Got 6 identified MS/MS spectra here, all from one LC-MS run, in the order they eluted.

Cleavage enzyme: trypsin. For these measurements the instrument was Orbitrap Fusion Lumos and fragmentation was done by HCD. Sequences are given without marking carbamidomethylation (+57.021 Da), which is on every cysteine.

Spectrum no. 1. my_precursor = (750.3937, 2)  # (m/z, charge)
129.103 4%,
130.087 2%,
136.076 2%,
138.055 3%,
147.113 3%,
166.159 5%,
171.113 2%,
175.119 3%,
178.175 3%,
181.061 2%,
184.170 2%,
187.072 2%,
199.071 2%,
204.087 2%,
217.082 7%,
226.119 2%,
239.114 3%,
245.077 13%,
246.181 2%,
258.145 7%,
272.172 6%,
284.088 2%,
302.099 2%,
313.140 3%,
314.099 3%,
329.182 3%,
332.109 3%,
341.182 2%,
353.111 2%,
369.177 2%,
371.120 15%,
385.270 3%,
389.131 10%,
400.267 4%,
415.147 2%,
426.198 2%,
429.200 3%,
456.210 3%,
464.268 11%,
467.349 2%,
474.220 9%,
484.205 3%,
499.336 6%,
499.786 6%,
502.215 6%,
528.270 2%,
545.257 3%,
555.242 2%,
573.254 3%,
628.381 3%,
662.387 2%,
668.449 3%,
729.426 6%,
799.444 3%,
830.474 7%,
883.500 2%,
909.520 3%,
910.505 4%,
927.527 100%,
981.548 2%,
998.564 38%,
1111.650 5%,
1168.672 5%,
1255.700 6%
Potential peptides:
1. DESGLAPTTEVKPR	confident, 99%
Order not shown by the fragments: D1-E2
Assignments:
129.103 4% "n/a",
130.087 2% "n/a",
136.076 2% "n/a",
138.055 3% "n/a",
147.113 3% "n/a",
166.159 5% "n/a",
171.113 2% "int. GL",
175.119 3% "y1+",
178.175 3% "n/a",
181.061 2% "n/a",
184.170 2% "n/a",
187.072 2% "n/a",
199.071 2% "n/a",
204.087 2% "n/a",
217.082 7% "a2+",
226.119 2% "n/a",
239.114 3% "n/a",
245.077 13% "b2+",
246.181 2% "n/a",
258.145 7% "int. SGL",
272.172 6% "y2+",
284.088 2% "n/a",
302.099 2% "n/a",
313.140 3% "n/a",
314.099 3% "b3-H2O+",
329.182 3% "int. SGLA",
332.109 3% "b3+",
341.182 2% "n/a",
353.111 2% "n/a",
369.177 2% "n/a",
371.120 15% "b4-H2O+",
385.270 3% "n/a",
389.131 10% "b4+",
400.267 4% "y3+",
415.147 2% "n/a",
426.198 2% "n/a",
429.200 3% "int. PTTE",
456.210 3% "n/a",
464.268 11% "y8++",
467.349 2% "n/a",
474.220 9% "a5+",
484.205 3% "b5-H2O+",
499.336 6% "y4+",
499.786 6% "y9++",
502.215 6% "b5+",
528.270 2% "int. PTTEV",
545.257 3% "a6+",
555.242 2% "b6-H2O+",
573.254 3% "b6+",
628.381 3% "y5+",
662.387 2% "n/a",
668.449 3% "n/a",
729.426 6% "y6+",
799.444 3% "n/a",
830.474 7% "y7+",
883.500 2% "n/a",
909.520 3% "y8-H2O+",
910.505 4% "y8-NH3+",
927.527 100% "y8+",
981.548 2% "n/a",
998.564 38% "y9+",
1111.650 5% "y10+",
1168.672 5% "y11+",
1255.700 6% "y12+"

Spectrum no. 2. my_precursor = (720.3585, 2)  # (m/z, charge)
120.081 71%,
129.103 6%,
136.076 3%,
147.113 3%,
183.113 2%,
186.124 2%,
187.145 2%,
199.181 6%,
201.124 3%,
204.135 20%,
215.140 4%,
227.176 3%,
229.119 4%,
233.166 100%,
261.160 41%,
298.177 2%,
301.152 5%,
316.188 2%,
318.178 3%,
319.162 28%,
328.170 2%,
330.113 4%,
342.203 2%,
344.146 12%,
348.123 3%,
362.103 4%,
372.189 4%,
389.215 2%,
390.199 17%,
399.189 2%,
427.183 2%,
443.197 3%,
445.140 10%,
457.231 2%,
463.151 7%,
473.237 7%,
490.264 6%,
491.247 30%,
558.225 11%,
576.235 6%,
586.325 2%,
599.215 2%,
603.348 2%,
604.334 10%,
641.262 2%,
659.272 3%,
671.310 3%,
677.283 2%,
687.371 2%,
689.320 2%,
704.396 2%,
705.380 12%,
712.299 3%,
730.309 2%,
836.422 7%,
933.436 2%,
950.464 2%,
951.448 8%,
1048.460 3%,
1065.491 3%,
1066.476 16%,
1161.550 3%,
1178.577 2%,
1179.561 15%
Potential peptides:
1. FLLDDMTITAN(deam)GK	fairly confident, 95%
Order not shown by the fragments: F1-L2
Assignments:
120.081 71% "immonium F",
129.103 6% "y1-H2O+",
136.076 3% "n/a",
147.113 3% "y1+",
183.113 2% "n/a",
186.124 2% "y2-H2O+",
187.145 2% "int. TI-CO",
199.181 6% "int. LL-CO",
201.124 3% "int. LD-CO",
204.135 20% "y2+",
215.140 4% "int. TI",
227.176 3% "int. LL",
229.119 4% "int. LD",
233.166 100% "a2+",
261.160 41% "b2+",
298.177 2% "int. TIT-H2O",
301.152 5% "y3-H2O+",
316.188 2% "int. TIT",
318.178 3% "n/a",
319.162 28% "y3+",
328.170 2% "n/a",
330.113 4% "int. DMT-H2O",
342.203 2% "int. LLD",
344.146 12% "int. LDD",
348.123 3% "int. DMT",
362.103 4% "int. DDM",
372.189 4% "y4-H2O+",
389.215 2% "n/a",
390.199 17% "y4+",
399.189 2% "n/a",
427.183 2% "n/a",
443.197 3% "n/a",
445.140 10% "n/a",
457.231 2% "int. LLDD",
463.151 7% "int. DDMT",
473.237 7% "y5-H2O+",
490.264 6% "n/a",
491.247 30% "y5+",
558.225 11% "n/a",
576.235 6% "n/a",
586.325 2% "y6-H2O+",
599.215 2% "n/a",
603.348 2% "n/a",
604.334 10% "y6+",
641.262 2% "n/a",
659.272 3% "n/a",
671.310 3% "n/a",
677.283 2% "n/a",
687.371 2% "y7-H2O+",
689.320 2% "n/a",
704.396 2% "n/a",
705.380 12% "y7+",
712.299 3% "n/a",
730.309 2% "n/a",
836.422 7% "y8+",
933.436 2% "y9-H2O+",
950.464 2% "n/a",
951.448 8% "y9+",
1048.460 3% "y10-H2O+",
1065.491 3% "n/a",
1066.476 16% "y10+",
1161.550 3% "y11-H2O+",
1178.577 2% "n/a",
1179.561 15% "y11+"

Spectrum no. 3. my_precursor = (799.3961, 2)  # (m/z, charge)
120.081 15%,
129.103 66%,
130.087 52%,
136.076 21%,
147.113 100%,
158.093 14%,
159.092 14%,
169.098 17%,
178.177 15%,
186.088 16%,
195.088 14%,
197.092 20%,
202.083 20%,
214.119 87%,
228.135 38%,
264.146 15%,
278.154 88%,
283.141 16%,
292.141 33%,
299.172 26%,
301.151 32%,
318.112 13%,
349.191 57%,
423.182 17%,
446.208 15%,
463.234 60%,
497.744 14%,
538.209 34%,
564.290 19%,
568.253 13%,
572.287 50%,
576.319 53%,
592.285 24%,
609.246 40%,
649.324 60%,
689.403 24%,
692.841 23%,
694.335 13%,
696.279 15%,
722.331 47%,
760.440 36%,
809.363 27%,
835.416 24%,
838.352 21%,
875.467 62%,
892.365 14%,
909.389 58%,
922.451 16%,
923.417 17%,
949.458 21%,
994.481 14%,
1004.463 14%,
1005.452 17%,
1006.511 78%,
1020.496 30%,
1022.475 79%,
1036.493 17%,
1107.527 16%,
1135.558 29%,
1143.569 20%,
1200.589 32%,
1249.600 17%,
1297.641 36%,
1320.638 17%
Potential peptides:
1. VNSPGHMDAILNAMK	confident, 99%
Order not shown by the fragments: V1-N2
Assignments:
120.081 15% "n/a",
129.103 66% "y1-H2O+",
130.087 52% "y1-NH3+",
136.076 21% "n/a",
147.113 100% "y1+",
158.093 14% "int. NA-CO",
159.092 14% "n/a",
169.098 17% "n/a",
178.177 15% "n/a",
186.088 16% "int. NA",
195.088 14% "int. GH",
197.092 20% "b2-NH3+",
202.083 20% "int. NS",
214.119 87% "b2+",
228.135 38% "int. LN",
264.146 15% "n/a",
278.154 88% "y2+",
283.141 16% "b3-H2O+",
292.141 33% "int. PGH",
299.172 26% "int. LNA",
301.151 32% "b3+",
318.112 13% "int. MDA",
349.191 57% "y3+",
423.182 17% "int. PGHM",
446.208 15% "y4-NH3+",
463.234 60% "y4+",
497.744 14% "n/a",
538.209 34% "int. PGHMD",
564.290 19% "a6+",
568.253 13% "n/a",
572.287 50% "y10++",
576.319 53% "y5+",
592.285 24% "b6+",
609.246 40% "int. PGHMDA",
649.324 60% "y12++",
689.403 24% "y6+",
692.841 23% "y13++",
694.335 13% "n/a",
696.279 15% "n/a",
722.331 47% "n/a",
760.440 36% "y7+",
809.363 27% "n/a",
835.416 24% "n/a",
838.352 21% "b8+",
875.467 62% "y8+",
892.365 14% "b9-NH3+",
909.389 58% "b9+",
922.451 16% "n/a",
923.417 17% "n/a",
949.458 21% "n/a",
994.481 14% "a10+",
1004.463 14% "b10-H2O+",
1005.452 17% "b10-NH3+",
1006.511 78% "y9+",
1020.496 30% "n/a",
1022.475 79% "b10+",
1036.493 17% "n/a",
1107.527 16% "n/a",
1135.558 29% "b11+",
1143.569 20% "y10+",
1200.589 32% "y11+",
1249.600 17% "b12+",
1297.641 36% "y12+",
1320.638 17% "b13+"

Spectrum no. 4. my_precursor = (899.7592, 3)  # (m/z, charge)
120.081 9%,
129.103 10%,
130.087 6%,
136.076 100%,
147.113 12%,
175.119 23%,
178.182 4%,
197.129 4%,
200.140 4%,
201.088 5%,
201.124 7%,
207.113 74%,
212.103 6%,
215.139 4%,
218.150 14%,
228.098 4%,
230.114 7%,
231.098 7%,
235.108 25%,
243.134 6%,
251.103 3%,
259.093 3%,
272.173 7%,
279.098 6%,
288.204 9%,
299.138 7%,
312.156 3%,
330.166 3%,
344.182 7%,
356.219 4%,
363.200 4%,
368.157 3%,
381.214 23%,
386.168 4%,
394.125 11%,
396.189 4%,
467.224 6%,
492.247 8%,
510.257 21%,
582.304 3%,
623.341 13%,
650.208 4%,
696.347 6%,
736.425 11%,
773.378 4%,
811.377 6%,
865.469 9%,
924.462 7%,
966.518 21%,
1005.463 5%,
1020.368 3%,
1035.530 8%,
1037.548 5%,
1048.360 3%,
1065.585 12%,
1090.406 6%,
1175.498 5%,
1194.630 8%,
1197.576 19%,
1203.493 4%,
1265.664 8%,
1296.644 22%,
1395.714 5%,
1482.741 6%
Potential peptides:
1. AYYDDPNGTALTQAEVTELIEYAK, carrying a sodium ion in place of a proton (+21.982 Da) at an undetermined site	fairly confident, 90%
Assignments:
120.081 9% "n/a",
129.103 10% "y1-H2O+",
130.087 6% "y1-NH3+",
136.076 100% "immonium Y",
147.113 12% "y1+",
175.119 23% "n/a",
178.182 4% "n/a",
197.129 4% "int. LT-H2O",
200.140 4% "y2-H2O+",
201.088 5% "int. AE",
201.124 7% "y2-NH3+",
207.113 74% "a2+",
212.103 6% "int. PN",
215.139 4% "int. LT",
218.150 14% "y2+",
228.098 4% "n/a",
230.114 7% "int. TQ",
231.098 7% "int. TE",
235.108 25% "b2+",
243.134 6% "int. EL",
251.103 3% "int. YD-CO",
259.093 3% "n/a",
272.173 7% "n/a",
279.098 6% "int. YD",
288.204 9% "n/a",
299.138 7% "n/a",
312.156 3% "int. EVT-H2O",
330.166 3% "int. EVT",
344.182 7% "int. TEL",
356.219 4% "int. ELI",
363.200 4% "n/a",
368.157 3% "n/a",
381.214 23% "y3+",
386.168 4% "n/a",
394.125 11% "n/a",
396.189 4% "n/a",
467.224 6% "n/a",
492.247 8% "y4-H2O+",
510.257 21% "y4+",
582.304 3% "n/a",
623.341 13% "y5+",
650.208 4% "b5+",
696.347 6% "n/a",
736.425 11% "y6+",
773.378 4% "n/a",
811.377 6% "n/a",
865.469 9% "y7+",
924.462 7% "n/a",
966.518 21% "y8+",
1005.463 5% "n/a",
1020.368 3% "n/a",
1035.530 8% "n/a",
1037.548 5% "n/a",
1048.360 3% "n/a",
1065.585 12% "y9+",
1090.406 6% "b10+",
1175.498 5% "a11+",
1194.630 8% "y10+",
1197.576 19% "n/a",
1203.493 4% "b11+",
1265.664 8% "y11+",
1296.644 22% "n/a",
1395.714 5% "n/a",
1482.741 6% "n/a"

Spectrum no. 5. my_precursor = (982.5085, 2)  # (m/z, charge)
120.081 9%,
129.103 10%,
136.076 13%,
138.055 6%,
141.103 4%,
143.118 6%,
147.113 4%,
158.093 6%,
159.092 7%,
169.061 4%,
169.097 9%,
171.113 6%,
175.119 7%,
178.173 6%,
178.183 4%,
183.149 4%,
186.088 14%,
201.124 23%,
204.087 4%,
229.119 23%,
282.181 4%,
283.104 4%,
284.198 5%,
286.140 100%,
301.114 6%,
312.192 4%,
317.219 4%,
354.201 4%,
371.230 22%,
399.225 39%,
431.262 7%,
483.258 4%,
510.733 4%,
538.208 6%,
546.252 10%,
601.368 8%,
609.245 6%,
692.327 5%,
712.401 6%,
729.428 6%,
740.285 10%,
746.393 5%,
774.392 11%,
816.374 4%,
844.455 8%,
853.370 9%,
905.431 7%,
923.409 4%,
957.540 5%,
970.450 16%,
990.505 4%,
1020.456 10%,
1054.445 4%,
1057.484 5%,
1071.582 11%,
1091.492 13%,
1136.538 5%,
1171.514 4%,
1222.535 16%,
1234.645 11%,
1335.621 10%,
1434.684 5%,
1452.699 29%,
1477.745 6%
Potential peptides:
1. DIGLIPAINSPGHMDAMLV	fairly confident, 90%
Order not shown by the fragments: D1-I2, P6-N9, P11-G12, H13-V19
Assignments:
120.081 9% "n/a",
129.103 10% "n/a",
136.076 13% "n/a",
138.055 6% "n/a",
141.103 4% "int. PA-CO",
143.118 6% "int. IG-CO",
147.113 4% "n/a",
158.093 6% "n/a",
159.092 7% "n/a",
169.061 4% "n/a",
169.097 9% "int. PA",
171.113 6% "int. IG",
175.119 7% "n/a",
178.173 6% "n/a",
178.183 4% "n/a",
183.149 4% "n/a",
186.088 14% "n/a",
201.124 23% "a2+",
204.087 4% "n/a",
229.119 23% "b2+",
282.181 4% "int. IPA",
283.104 4% "n/a",
284.198 5% "int. IGL",
286.140 100% "b3+",
301.114 6% "n/a",
312.192 4% "n/a",
317.219 4% "n/a",
354.201 4% "n/a",
371.230 22% "a4+",
399.225 39% "b4+",
431.262 7% "n/a",
483.258 4% "int. PAINS",
510.733 4% "n/a",
538.208 6% "int. PGHMD",
546.252 10% "n/a",
601.368 8% "n/a",
609.245 6% "int. PGHMDA",
692.327 5% "n/a",
712.401 6% "n/a",
729.428 6% "n/a",
740.285 10% "n/a",
746.393 5% "n/a",
774.392 11% "y15-H2O++",
816.374 4% "y7+",
844.455 8% "n/a",
853.370 9% "n/a",
905.431 7% "n/a",
923.409 4% "n/a",
957.540 5% "n/a",
970.450 16% "y9+",
990.505 4% "n/a",
1020.456 10% "n/a",
1054.445 4% "n/a",
1057.484 5% "y10+",
1071.582 11% "n/a",
1091.492 13% "n/a",
1136.538 5% "n/a",
1171.514 4% "n/a",
1222.535 16% "n/a",
1234.645 11% "n/a",
1335.621 10% "n/a",
1434.684 5% "y14-H2O+",
1452.699 29% "y14+",
1477.745 6% "n/a"

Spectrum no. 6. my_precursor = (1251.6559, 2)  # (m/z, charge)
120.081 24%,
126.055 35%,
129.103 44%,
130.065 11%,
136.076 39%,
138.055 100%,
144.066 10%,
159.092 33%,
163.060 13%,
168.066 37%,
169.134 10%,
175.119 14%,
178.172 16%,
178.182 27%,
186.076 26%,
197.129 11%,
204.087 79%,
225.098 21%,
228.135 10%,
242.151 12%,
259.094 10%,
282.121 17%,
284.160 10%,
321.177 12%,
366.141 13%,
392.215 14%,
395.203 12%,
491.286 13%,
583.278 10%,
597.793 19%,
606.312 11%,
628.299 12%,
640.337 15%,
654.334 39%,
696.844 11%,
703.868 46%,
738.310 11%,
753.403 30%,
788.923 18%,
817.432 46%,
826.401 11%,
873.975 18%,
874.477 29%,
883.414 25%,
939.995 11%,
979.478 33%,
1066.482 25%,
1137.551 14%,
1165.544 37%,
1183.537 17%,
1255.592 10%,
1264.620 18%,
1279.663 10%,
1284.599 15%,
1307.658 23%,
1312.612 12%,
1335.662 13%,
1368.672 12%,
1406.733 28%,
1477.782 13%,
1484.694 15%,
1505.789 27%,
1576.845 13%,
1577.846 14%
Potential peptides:
1. KLPETGTHDSAGLVVAGLMSTLAAY	fairly confident, 90%
Order not shown by the fragments: K1-D9, S10-A11, M19-Y25
Assignments:
120.081 24% "n/a",
126.055 35% "n/a",
129.103 44% "n/a",
130.065 11% "n/a",
136.076 39% "immonium Y",
138.055 100% "n/a",
144.066 10% "n/a",
159.092 33% "n/a",
163.060 13% "n/a",
168.066 37% "n/a",
169.134 10% "n/a",
175.119 14% "n/a",
178.172 16% "n/a",
178.182 27% "n/a",
186.076 26% "n/a",
197.129 11% "n/a",
204.087 79% "n/a",
225.098 21% "n/a",
228.135 10% "int. VAG",
242.151 12% "int. AGL",
259.094 10% "n/a",
282.121 17% "n/a",
284.160 10% "n/a",
321.177 12% "n/a",
366.141 13% "n/a",
392.215 14% "n/a",
395.203 12% "n/a",
491.286 13% "n/a",
583.278 10% "n/a",
597.793 19% "b12++",
606.312 11% "n/a",
628.299 12% "n/a",
640.337 15% "n/a",
654.334 39% "b13++",
696.844 11% "n/a",
703.868 46% "b14++",
738.310 11% "n/a",
753.403 30% "b15++",
788.923 18% "b16++",
817.432 46% "b17++",
826.401 11% "n/a",
873.975 18% "b18++",
874.477 29% "b18++ isotope",
883.414 25% "n/a",
939.995 11% "n/a",
979.478 33% "b9+",
1066.482 25% "n/a",
1137.551 14% "b11+",
1165.544 37% "n/a",
1183.537 17% "n/a",
1255.592 10% "n/a",
1264.620 18% "n/a",
1279.663 10% "a13+",
1284.599 15% "n/a",
1307.658 23% "b13+",
1312.612 12% "n/a",
1335.662 13% "n/a",
1368.672 12% "n/a",
1406.733 28% "b14+",
1477.782 13% "n/a",
1484.694 15% "n/a",
1505.789 27% "b15+",
1576.845 13% "b16+",
1577.846 14% "b16+ isotope"